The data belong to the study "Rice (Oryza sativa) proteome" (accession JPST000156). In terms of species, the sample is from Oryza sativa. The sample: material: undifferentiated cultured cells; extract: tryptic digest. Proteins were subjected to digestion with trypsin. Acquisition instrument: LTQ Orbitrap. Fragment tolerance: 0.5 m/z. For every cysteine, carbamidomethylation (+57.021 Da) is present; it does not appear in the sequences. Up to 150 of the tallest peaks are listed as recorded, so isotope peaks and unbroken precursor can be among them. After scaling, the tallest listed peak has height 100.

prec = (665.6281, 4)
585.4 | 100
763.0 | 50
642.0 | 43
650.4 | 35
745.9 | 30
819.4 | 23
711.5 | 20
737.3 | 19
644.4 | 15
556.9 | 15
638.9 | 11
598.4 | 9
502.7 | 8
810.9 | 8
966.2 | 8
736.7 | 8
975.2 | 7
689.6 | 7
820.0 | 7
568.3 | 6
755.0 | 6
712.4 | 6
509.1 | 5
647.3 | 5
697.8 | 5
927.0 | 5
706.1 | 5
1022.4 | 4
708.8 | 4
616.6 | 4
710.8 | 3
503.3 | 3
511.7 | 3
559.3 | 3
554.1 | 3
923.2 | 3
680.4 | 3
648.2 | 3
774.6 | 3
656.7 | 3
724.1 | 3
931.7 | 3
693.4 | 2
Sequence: KLQDLLPTIINQLGPDNLDNLRR (prob. 90%)
Calculated monoisotopic mass: 2658.4817 Da
Precursor error: +0.6 ppm
Matched intensity: 72%
Bonds covered: 8 of 22
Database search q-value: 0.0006
Observed mass: 2658.483 Da
Order not fixed by the main ion series: K1-L5, P7-I9, P15-R23
Annotated peaks:
556.9 y9++
585.4 y10++
598.4 b5
642.0 y11++
650.4 y17+++
689.6 b12++
693.4 b6-H2O
706.1 y12++
711.5 b6
712.4 b6 iso1
737.3 b13-H2O++ or b13-NH3++
745.9 b13++
763.0 y13++
774.6 b14++
819.4 y14++
975.2 y17++